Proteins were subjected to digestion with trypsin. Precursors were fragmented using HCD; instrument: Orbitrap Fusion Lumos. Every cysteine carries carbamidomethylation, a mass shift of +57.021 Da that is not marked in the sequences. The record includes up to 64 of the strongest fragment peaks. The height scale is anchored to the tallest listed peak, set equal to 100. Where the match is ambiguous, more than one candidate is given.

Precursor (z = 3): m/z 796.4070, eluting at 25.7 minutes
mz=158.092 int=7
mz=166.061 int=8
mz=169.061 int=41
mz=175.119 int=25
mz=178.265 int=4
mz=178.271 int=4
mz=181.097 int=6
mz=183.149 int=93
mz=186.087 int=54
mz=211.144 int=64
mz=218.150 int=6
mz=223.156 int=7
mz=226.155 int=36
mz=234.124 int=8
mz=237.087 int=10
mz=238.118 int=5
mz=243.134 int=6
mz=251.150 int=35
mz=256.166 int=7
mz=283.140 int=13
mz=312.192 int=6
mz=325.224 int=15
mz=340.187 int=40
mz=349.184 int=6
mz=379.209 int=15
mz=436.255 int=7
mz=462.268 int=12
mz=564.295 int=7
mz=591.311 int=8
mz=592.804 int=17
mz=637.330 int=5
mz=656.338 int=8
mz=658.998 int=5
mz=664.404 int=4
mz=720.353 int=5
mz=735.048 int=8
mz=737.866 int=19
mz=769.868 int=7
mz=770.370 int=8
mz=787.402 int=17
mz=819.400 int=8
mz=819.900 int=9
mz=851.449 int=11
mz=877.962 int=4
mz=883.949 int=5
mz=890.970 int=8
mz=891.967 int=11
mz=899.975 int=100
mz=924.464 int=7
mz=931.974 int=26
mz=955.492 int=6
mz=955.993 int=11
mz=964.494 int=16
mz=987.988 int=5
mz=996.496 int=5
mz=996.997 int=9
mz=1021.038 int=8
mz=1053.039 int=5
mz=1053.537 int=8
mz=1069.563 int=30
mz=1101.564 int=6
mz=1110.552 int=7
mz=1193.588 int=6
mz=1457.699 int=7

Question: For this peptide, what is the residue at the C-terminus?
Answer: R (arginine).

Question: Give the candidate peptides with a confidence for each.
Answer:
1. GQPLEPKVYTM(ox)GPPREELSSR (firm, 99%)

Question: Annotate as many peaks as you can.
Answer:
- 158.092: a2
- 169.061: b2-NH3
- 175.119: y1
- 186.087: b2
- 283.140: b3
- 325.224: int PKV
- 340.187: int PLE
- 349.184: y3
- 462.268: y4
- 564.295: y10++
- 591.311: y5
- 664.404: int PLEPKV
- 720.353: y6
- 737.866: y13-CH4SO++
- 769.868: y13++
- 770.370: y13++ isotope
- 787.402: y14-CH4SO++
- 819.400: y14++
- 819.900: y14++ isotope
- 899.975: y16-CH4SO++
- 931.974: y16++
- 955.492: y8-H2O
- 964.494: y17-CH4SO++
- 987.988: y17-NH3++
- 996.496: y17++
- 996.997: y17++ isotope
- 1021.038: y18-CH4SO++
- 1053.039: y18++
- 1053.537: y9-NH3
- 1069.563: y19-CH4SO++
- 1101.564: y19++
- 1110.552: y10-NH3

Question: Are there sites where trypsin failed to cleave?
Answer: Yes: after K7 and R15 (2 in all).